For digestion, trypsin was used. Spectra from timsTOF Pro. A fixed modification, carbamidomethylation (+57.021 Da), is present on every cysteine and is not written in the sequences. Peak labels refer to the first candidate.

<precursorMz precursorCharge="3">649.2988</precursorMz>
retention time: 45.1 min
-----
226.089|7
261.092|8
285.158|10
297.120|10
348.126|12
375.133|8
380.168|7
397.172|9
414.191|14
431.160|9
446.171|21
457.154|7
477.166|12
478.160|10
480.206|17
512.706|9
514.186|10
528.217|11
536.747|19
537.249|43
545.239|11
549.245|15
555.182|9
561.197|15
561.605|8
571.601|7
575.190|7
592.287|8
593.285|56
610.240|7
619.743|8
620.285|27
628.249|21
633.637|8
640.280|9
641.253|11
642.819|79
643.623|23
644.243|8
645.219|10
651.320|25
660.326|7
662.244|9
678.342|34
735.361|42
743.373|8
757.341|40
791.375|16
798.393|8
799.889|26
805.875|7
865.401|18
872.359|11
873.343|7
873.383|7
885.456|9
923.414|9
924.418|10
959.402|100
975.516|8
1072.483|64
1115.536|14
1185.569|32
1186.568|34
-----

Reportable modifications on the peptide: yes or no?
No modifications to list.

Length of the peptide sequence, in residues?
It contains 17 residues.

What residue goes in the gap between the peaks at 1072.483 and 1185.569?
The match is leucine or isoleucine (L/I): gap 113.086, residue mass 113.084.

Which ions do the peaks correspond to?
549.245 y4, 620.285 y5 +A, 757.341 y6 +H, 872.359 y7 +D, 959.402 y8 +S, 480.206 y8++, 1072.483 y9 +I, 536.747 y9++, 1185.569 y10 +I, 593.285 y10++, 642.819 y11++ +V, 678.342 y12++ +A, 735.361 y13++ +N, 799.889 y14++ +E, 865.401 y15++ +M, 348.126 b3 +TDM, 477.166 b4 +E, 662.244 b6 +NA, 791.375 y14-NH3++, 644.243 b6-H2O, 645.219 b6-NH3, 643.623 precursor-NH3+++, 261.092 internal-ME, 285.158 internal-NAV, 375.133 internal-MEN, 446.171 internal-MENA, 1186.568 y10 iso1

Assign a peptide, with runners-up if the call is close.
1. TDMENAVIISDHAQMDR 99%

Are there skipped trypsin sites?
No site was missed.